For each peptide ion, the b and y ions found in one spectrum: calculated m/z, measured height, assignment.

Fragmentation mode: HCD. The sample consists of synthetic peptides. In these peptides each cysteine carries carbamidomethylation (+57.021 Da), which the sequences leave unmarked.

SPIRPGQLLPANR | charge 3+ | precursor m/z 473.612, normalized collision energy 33
[175.119,5%] <y1>
[185.092,3%] <b2>
[229.130,18%] <y4 2+>
[285.672,1%] <y5 2+>
[289.162,2%] <y2>
[298.176,1%] <b3>
[360.199,6%] <y3>
[368.709,16%] <b7 2+>
[425.251,12%] <b8 2+>
[454.277,4%] <b4>
[457.252,100%] <y4>
[481.793,2%] <b9 2+>
[483.280,1%] <y9 2+>
[561.331,5%] <y10 2+>
[570.336,7%] <y5>
[608.352,1%] <b6>
[617.873,12%] <y11 2+>
[666.399,4%] <y12 2+>
[683.420,3%] <y6>
[736.410,16%] <b7>
[849.494,17%] <b8>
[962.578,2%] <b9>
[965.553,1%] <y9>

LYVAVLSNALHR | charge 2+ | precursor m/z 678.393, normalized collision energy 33
[175.119,16%] <y1>
[277.155,100%] <b2>
[312.178,11%] <y2>
[349.191,2%] <y6 2+>
[376.223,44%] <b3>
[405.733,6%] <y7 2+>
[425.262,6%] <y3>
[447.260,32%] <b4>
[455.267,7%] <y8 2+>
[490.785,12%] <y9 2+>
[496.299,6%] <y4>
[540.320,15%] <y10 2+>
[546.329,10%] <b5>
[610.342,15%] <y5>
[621.851,4%] <y11 2+>
[659.413,1%] <b6>
[697.374,66%] <y6>
[810.458,85%] <y7>
[909.526,47%] <y8>
[931.525,1%] <b9>
[980.564,68%] <y9>
[1079.632,36%] <y10>
[1181.668,1%] <b11>
[1242.695,2%] <y11>

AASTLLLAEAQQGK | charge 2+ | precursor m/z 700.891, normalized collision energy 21
[143.081,5%] <b2>
[147.113,11%] <y1>
[204.134,22%] <y2>
[230.114,5%] <b3>
[331.161,6%] <b4>
[332.193,20%] <y3>
[444.245,37%] <b5>
[460.251,21%] <y4>
[531.289,29%] <y5>
[557.329,41%] <b6>
[660.331,59%] <y6>
[670.413,31%] <b7>
[731.368,100%] <y7>
[741.451,18%] <b8>
[870.493,9%] <b9>
[941.530,9%] <b10>
[957.536,63%] <y9>
[1069.589,5%] <b11>
[1070.620,12%] <y10>
[1197.647,6%] <b12>

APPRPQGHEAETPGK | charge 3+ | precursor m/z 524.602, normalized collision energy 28
[147.113,2%] <y1>
[169.097,11%] <b2>
[204.134,1%] <y2>
[301.187,8%] <y3>
[402.235,3%] <y4>
[421.225,6%] <b8 2+>
[434.712,2%] <y8 2+>
[485.746,7%] <b9 2+>
[521.265,3%] <b10 2+>
[531.277,1%] <y5>
[575.778,2%] <y11 2+>
[585.786,5%] <b11 2+>
[602.314,6%] <y6>
[636.310,7%] <b12 2+>
[647.362,1%] <b6>
[653.829,1%] <y12 2+>
[684.836,1%] <b13 2+>
[702.355,100%] <y13 2+>
[704.384,1%] <b7>
[713.347,3%] <b14 2+>
[731.357,6%] <y7>
[750.881,10%] <y14 2+>
[925.437,1%] <y9>

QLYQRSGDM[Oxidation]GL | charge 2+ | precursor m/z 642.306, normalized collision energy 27
[132.102,9%] <y1>
[189.123,23%] <y2>
[242.150,30%] <b2>
[336.159,16%] <y3>
[405.213,13%] <b3>
[440.203,3%] <y8 2+>
[451.186,4%] <y4>
[474.730,2%] <b8 2+>
[508.207,4%] <y5>
[521.735,16%] <y9 2+>
[533.272,1%] <b4>
[548.248,7%] <b9 2+>
[576.759,11%] <b10 2+>
[578.277,3%] <y10 2+>
[595.239,13%] <y6>
[689.373,8%] <b5>
[751.340,36%] <y7>
[776.405,5%] <b6>
[833.426,6%] <b7>
[879.399,38%] <y8>
[948.453,9%] <b8>
[1042.462,100%] <y9>
[1095.489,3%] <b9>
[1152.510,2%] <b10>
[1155.546,8%] <y10>

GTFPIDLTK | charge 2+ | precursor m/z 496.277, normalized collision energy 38
[147.113,62%] <y1>
[159.076,37%] <b2>
[248.160,80%] <y2>
[343.708,51%] <y6 2+>
[361.245,58%] <y3>
[476.271,100%] <y4>
[589.356,46%] <y5>
[686.408,96%] <y6>
[833.477,3%] <y7>

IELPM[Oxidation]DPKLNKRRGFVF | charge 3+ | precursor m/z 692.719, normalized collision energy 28
[166.086,2%] <y1>
[243.134,79%] <b2>
[356.218,9%] <b3>
[455.275,1%] <y7 2+>
[681.412,54%] <y11 2+>
[715.333,1%] <b6>
[738.925,7%] <y12 2+>
[812.443,8%] <y13 2+>
[860.969,100%] <y14 2+>
[917.511,26%] <y15 2+>
[956.035,1%] <b16 2+>
[982.033,11%] <y16 2+>

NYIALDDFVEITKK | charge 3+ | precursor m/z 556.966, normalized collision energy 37
[147.113,36%] <y1>
[275.208,35%] <y2>
[278.114,60%] <b2>
[376.255,62%] <y3>
[391.198,41%] <b3>
[432.763,7%] <y7 2+>
[462.235,8%] <b4>
[489.340,47%] <y4>
[490.277,12%] <y8 2+>
[547.790,29%] <y9 2+>
[604.332,35%] <y10 2+>
[618.382,84%] <y5>
[639.851,29%] <y11 2+>
[717.451,65%] <y6>
[864.519,38%] <y7>
[979.546,43%] <y8>
[1094.573,100%] <y9>
[1207.657,28%] <y10>
[1278.694,16%] <y11>

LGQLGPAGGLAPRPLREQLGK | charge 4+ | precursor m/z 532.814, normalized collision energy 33
[147.113,3%] <y1>
[159.113,1%] <y3 2+>
[171.113,14%] <b2>
[204.134,1%] <y2>
[299.171,56%] <b3>
[317.218,1%] <y3>
[412.255,6%] <b4>
[445.277,1%] <y4>
[459.949,1%] <y12 3+>
[469.277,3%] <b5>
[470.782,1%] <y8 2+>
[478.956,2%] <y13 3+>
[497.963,12%] <y14 3+>
[521.642,11%] <y15 3+>
[553.993,100%] <y16 3+>
[573.000,43%] <y17 3+>
[597.359,6%] <y10 2+>
[604.680,2%] <b18 3+>
[610.695,3%] <y18 3+>
[632.878,10%] <y11 2+>
[637.367,1%] <b7>
[661.381,2%] <b20 3+>
[689.420,6%] <y12 2+>
[717.931,21%] <y13 2+>
[746.441,82%] <y14 2+>
[781.960,82%] <y15 2+>
[830.486,16%] <y16 2+>
[858.997,27%] <y17 2+>
[915.539,7%] <y18 2+>
[940.557,1%] <y8>

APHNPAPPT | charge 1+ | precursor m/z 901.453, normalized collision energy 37
[169.097,7%] <b2>
[217.118,26%] <y2>
[306.156,29%] <b3>
[314.171,100%] <y3>
[385.208,3%] <y4>
[420.199,58%] <b4>
[517.252,14%] <b5>
[588.289,13%] <b6>

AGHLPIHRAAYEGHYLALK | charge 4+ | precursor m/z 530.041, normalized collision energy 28
[129.066,4%] <b2>
[147.113,21%] <y1>
[266.125,29%] <b3>
[372.724,8%] <y6 2+>
[379.209,21%] <b4>
[401.235,24%] <y7 2+>
[444.318,8%] <y4>
[504.260,19%] <b14 3+>
[547.967,4%] <y14 3+>
[558.615,13%] <b15 3+>
[580.318,100%] <y15 3+>
[594.325,5%] <b11 2+>
[596.309,25%] <b16 3+>
[607.381,18%] <y5>
[618.012,45%] <y16 3+>
[619.988,47%] <b17 3+>
[657.683,5%] <b18 3+>
[658.847,12%] <b12 2+>
[687.357,18%] <b13 2+>
[744.440,4%] <y6>
[755.887,10%] <b14 2+>
[764.905,7%] <y13 2+>
[821.447,4%] <y14 2+>
[869.973,3%] <y15 2+>

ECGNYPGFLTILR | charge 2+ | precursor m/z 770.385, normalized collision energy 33
[175.119,7%] <y1>
[288.203,6%] <y2>
[290.081,6%] <b2>
[347.102,2%] <b3>
[401.287,4%] <y3>
[458.784,6%] <y8 2+>
[461.145,4%] <b4>
[502.335,7%] <y4>
[540.316,2%] <y9 2+>
[615.419,8%] <y5>
[624.208,5%] <b5>
[762.487,4%] <y6>
[819.509,12%] <y7>
[916.561,100%] <y8>
[1079.625,11%] <y9>
[1193.668,3%] <y10>
[1250.689,12%] <y11>